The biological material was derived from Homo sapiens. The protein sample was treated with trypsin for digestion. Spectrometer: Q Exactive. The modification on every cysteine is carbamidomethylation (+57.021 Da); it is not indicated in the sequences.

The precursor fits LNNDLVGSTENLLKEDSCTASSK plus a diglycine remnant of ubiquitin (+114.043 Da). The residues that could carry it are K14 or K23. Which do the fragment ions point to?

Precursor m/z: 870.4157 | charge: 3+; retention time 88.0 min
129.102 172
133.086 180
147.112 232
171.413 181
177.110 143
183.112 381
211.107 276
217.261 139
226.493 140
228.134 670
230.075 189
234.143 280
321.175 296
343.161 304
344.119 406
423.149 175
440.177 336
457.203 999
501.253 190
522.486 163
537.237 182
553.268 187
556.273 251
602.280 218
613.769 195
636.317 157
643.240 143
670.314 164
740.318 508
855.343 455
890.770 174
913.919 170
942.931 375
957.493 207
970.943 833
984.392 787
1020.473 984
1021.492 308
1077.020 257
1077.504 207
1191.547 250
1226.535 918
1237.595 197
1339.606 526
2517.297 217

Assigned site K14: LNNDLVGSTENLLK[GG]EDSCTASSK. Take y7 at 740.318, y8 at 855.343 and y9 at 984.392: this evidence fits K14 and not K23.

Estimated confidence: 0.98
Assigned peaks: 129.102 = y1-H2O, 147.112 = y1, 211.107 = b2-NH3, 228.134 = b2, 230.075 = int. ND, 234.143 = y2, 321.175 = y3, 343.161 = int. NDL, 344.119 = int. NND, 440.177 = b4-NH3, 457.203 = b4, 553.268 = b5-NH3, 613.769 = y10 2+, 670.314 = y11 2+, 740.318 = y7, 855.343 = y8, 970.943 = y17 2+, 984.392 = y9, 1020.473 = y18 2+, 1077.020 = y19 2+, 1191.547 = y21 2+, 1226.535 = y10, 1339.606 = y11